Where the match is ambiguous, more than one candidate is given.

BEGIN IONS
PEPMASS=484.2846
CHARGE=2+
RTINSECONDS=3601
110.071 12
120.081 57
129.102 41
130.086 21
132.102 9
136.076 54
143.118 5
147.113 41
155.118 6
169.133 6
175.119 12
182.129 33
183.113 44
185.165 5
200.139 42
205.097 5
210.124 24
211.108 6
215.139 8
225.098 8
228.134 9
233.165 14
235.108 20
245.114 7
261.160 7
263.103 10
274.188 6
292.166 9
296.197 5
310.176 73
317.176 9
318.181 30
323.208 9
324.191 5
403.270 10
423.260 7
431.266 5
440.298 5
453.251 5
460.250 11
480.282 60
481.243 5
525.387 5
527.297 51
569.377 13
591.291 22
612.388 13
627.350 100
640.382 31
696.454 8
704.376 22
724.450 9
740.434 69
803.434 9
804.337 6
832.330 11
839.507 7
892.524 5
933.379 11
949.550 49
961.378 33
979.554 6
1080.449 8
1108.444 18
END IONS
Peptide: QVIFGIYK
Conf.: secure, 99%
Other candidates: nothing close
Chemical formula: C48H74N10O11 | Theoretical neutral mass: 966.5539 Da | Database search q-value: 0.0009 | Measured neutral mass: 966.555 Da | Specificity: one end was not made by the enzyme
Fragment assignments:
- y5, 627.350
- y2, 310.176
- y6, 740.434
- y4, 480.282
- immonium F, 120.081
- immonium Y, 136.076
- b5-H2O, 527.297
- a2, 200.139
- y1, 147.113
- y1-H2O, 129.102
- b6-H2O, 640.382
- IFG internal, 318.181
- b2-H2O, 210.124
- y1-NH3, 130.086
- IF-CO internal, 233.165
- y2-H2O, 292.166
- b3-H2O, 323.208
- b2, 228.134
- IF internal, 261.160
- y3, 423.260
- y7, 839.507
- b2-NH3, 211.108
- IFGI internal, 431.266
- FG internal, 205.097
- FGIY internal, 481.243
- b3-NH3, 324.191

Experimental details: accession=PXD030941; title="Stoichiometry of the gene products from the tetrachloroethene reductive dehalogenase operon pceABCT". The proteins underwent trypsin digestion. Mass spectrometer: Orbitrap Exploris 480.